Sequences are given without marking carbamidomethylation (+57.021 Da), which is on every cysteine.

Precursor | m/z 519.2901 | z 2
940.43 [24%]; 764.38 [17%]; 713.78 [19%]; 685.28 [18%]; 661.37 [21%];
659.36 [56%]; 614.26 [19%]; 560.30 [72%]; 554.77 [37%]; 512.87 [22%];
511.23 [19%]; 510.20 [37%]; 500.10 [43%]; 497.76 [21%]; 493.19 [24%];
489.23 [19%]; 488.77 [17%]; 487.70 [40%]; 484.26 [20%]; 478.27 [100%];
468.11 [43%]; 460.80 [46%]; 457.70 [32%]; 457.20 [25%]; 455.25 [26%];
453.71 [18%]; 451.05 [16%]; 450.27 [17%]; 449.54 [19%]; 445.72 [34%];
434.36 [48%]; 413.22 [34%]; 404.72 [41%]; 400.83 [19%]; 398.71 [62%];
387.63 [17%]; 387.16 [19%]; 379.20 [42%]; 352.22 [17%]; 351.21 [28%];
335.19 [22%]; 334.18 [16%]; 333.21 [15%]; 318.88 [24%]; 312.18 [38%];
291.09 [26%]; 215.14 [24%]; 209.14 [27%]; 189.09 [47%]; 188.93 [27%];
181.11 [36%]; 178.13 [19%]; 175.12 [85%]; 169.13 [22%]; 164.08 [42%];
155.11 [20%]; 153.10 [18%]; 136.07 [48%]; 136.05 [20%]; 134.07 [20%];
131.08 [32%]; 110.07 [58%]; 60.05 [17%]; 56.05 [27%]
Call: AGLHVFTHR 99%
Modifications: none
Calculated mass: 1036.5566 Da
Mass error: +8.7 ppm
Backbone bonds with an ion: 7 of 8
Organism: Haloferax mediterranei
Measured neutral mass: 1036.566 Da
Order not shown by the fragments: A1-G2
Assignments: 110.07 -> H immonium, 175.12 -> y1+, 312.18 -> y2+, 351.21 -> a4+, 379.20 -> b4+, 398.71 -> y6++, 413.22 -> y3+, 455.25 -> y7++, 478.27 -> b5+, 560.30 -> y4+, 659.36 -> y5+

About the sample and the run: The sample under study is from Haloferax mediterranei ATCC 33500. Membrane pellet solubilised with Triton X-100, enriched by DEAE-Sepharose then Q-Sepharose; TCA precipitation, reduction, alkylation, trypsin in-solution digestion, C18 desalting; Agilent 1290 LC with AdvanceBio peptide mapping column, 6550 QTOF, positive ESI, Auto MS/MS top 20. The sample: strain: R-4 (ATCC 33500); material: membrane fraction (detergent micelles); genotype: wild type; treatment: anaerobic with 50 mM nitrate (denitrifying); time: 6 days anaerobic incubation; medium: 20% salt water with 0.5% yeast extract; extract: Triton X-100 solubilised membrane proteins; method: reversed-phase peptide LC, positive ESI QTOF, Auto MS/MS. Protease for the digest: trypsin. MS2 fragmentation method: CID.